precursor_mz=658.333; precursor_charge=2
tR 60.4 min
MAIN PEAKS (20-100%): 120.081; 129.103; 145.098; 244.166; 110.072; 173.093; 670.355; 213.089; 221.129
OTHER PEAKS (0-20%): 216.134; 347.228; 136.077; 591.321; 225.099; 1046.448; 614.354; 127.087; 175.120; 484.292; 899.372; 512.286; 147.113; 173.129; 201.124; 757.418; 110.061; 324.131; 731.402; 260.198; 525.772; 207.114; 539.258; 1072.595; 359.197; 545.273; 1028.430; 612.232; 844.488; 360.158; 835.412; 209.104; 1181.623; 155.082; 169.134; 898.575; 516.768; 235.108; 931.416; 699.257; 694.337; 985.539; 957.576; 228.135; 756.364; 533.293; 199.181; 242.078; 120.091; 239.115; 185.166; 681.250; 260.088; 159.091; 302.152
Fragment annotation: y1 +K 147.113; y2 +P 244.166; y3 +D 359.197; y4 +W 545.273; y6 +VI 757.418; y8 +DL 985.539; b3 +GSD 260.088; y1-H2O 129.103; b3-H2O 242.078; imm W 159.091
First choice: GSDADLVIWDPK
Estimated probability: 90%
PTMs: none
Chemical formula: C59H90N14O20
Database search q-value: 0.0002
Source protein: Dihydropyrimidinase (dpys, B1H1J6)
Protein positions: 394-405
Protein's organism: Danio rerio
Order taken from the database: G1-D3, D5-L6, V7-I8

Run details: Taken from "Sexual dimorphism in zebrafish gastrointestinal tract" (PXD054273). The sample comes from Danio rerio. Recorded for this sample: material: gastrointestinal tract. Digestion: trypsin. The fragmentation method was HCD, and the measurements were made on Q Exactive HF.